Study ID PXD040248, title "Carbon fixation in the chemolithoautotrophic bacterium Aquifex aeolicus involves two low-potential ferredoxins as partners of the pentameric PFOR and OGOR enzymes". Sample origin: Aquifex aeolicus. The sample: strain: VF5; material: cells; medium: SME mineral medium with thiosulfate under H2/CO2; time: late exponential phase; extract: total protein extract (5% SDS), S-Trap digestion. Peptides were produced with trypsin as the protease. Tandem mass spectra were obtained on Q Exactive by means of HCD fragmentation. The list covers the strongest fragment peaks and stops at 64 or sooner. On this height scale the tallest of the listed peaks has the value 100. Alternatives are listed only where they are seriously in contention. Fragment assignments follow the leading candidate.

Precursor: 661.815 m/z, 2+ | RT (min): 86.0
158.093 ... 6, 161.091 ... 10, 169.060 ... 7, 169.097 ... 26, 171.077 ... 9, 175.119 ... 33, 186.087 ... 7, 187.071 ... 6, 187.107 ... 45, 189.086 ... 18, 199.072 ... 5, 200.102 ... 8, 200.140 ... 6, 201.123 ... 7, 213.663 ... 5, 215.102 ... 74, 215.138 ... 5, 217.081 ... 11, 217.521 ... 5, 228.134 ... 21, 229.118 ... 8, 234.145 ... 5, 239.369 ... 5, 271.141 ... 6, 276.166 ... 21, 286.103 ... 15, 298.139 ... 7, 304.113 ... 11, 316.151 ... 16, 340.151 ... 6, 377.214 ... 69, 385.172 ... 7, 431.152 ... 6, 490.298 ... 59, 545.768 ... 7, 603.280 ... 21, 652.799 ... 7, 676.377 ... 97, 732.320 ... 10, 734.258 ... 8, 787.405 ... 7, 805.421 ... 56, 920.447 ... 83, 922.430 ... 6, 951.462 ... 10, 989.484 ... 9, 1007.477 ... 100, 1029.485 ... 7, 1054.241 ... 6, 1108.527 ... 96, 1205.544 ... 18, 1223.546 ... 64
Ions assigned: [(175.119, "y1+"), (276.166, "y2+"), (377.214, "y3+"), (490.298, "y4+"), (676.377, "y5+"), (805.421, "y6+"), (920.447, "y7+"), (1007.477, "y8+"), (1108.527, "y9+"), (1223.546, "y10+"), (215.102, "b2+"), (316.151, "b3+"), (158.093, "y1-NH3+"), (787.405, "y6-H2O+"), (1205.544, "y10-H2O+"), (603.280, "y10-H2O++"), (298.139, "b3-H2O+"), (385.172, "b4-H2O+"), (187.107, "a2+"), (161.091, "int. TS-CO"), (171.077, "int. TS-H2O"), (189.086, "int. TS"), (199.072, "int. DT-H2O"), (215.138, "int. IT"), (217.081, "int. DT"), (286.103, "int. DTS-H2O"), (304.113, "int. DTS")]
Candidate peptides:
1) VDTSDEWITTR (confidence 99%)
Formula: C56H87N15O22; Calculated monoisotopic mass: 1321.6150 Da; Explained intensity: 82%; Protein match: Beta-ketoacyl-[acyl-carrier-protein] synthase III (fabH, O67185); Position in protein: 26-36; Organism: Aquifex aeolicus; Observed mass: 1321.615 Da